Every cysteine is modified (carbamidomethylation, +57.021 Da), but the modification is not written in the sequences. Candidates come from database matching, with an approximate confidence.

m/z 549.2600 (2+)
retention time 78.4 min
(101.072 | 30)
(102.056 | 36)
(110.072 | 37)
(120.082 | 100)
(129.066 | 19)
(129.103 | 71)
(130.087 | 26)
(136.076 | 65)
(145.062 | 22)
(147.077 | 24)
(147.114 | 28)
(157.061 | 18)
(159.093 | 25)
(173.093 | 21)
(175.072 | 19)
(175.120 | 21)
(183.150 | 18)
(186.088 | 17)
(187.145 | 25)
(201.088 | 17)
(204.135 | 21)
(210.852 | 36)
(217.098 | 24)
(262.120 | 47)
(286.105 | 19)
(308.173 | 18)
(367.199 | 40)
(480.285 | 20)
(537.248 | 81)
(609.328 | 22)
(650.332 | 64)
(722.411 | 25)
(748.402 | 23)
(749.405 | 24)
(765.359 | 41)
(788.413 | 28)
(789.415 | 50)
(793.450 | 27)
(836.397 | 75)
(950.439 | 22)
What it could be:
- FNADIGSSMR, confident
Intensity explained: 34%; Cleavages seen: 6 of 9; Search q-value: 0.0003
Peak annotations: {"120.082": "immonium F", "537.248": "y5", "836.397": "y8", "650.332": "y6", "262.120": "b2", "765.359": "y7", "950.439": "y9", "175.120": "y1"}
Likely interfering peptide: SSEALEIYGK [z=2] - y1 147.114, b2 175.072, y2 204.135, y3 367.199, y4 480.285, y5 609.328, y6 722.411, y7 793.450

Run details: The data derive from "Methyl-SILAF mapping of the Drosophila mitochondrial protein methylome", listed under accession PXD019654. This one is from Drosophila melanogaster. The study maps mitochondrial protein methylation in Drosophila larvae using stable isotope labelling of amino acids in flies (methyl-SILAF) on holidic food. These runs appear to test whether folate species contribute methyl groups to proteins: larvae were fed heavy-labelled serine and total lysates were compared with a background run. Protein digestion was performed with trypsin. MS2 fragmentation method: HCD.